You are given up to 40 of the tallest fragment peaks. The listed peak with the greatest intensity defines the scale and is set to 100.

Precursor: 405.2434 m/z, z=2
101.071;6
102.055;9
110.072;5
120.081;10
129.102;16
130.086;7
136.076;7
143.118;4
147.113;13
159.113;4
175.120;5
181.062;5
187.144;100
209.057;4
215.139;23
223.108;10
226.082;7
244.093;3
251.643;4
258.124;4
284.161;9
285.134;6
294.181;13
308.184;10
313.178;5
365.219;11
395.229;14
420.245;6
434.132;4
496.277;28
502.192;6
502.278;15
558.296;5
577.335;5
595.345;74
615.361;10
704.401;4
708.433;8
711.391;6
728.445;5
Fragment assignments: {"147.113": "y1 +K", "294.181": "y2 +F", "395.229": "y3 +T", "496.277": "y4 +T", "595.345": "y5 +V", "708.433": "y6 +L", "215.139": "b2 +TL", "129.102": "y1-H2O", "130.086": "y1-NH3", "577.335": "y5-H2O", "187.144": "a2", "120.081": "Imm-F"}
Likeliest peptide: TLVTTFK - very strong
Modifications: none
Chemical formula: C38H64N8O11
Theoretical neutral mass: 808.4695 Da
Precursor mass error: +3.4 ppm
Cleavages seen: 6 of 6
Observed mass: 808.472 Da
Probable co-eluting peptide: ENNEIIHFAK [z=3] - b2 244.093, y3 365.219, y4 502.278, y5 615.361, y6 728.445

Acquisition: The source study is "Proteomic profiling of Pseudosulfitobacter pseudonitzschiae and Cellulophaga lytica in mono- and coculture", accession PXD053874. The study's record names Cellulophaga lytica and Pseudosulfitobacter pseudonitzschiae. Sample details: material: cells from agar colonies; medium: RMAR agar (1.2% agar). Digestion: trypsin. The peptide ions were fragmented by HCD; the mass spectrometer was Orbitrap Exploris 480.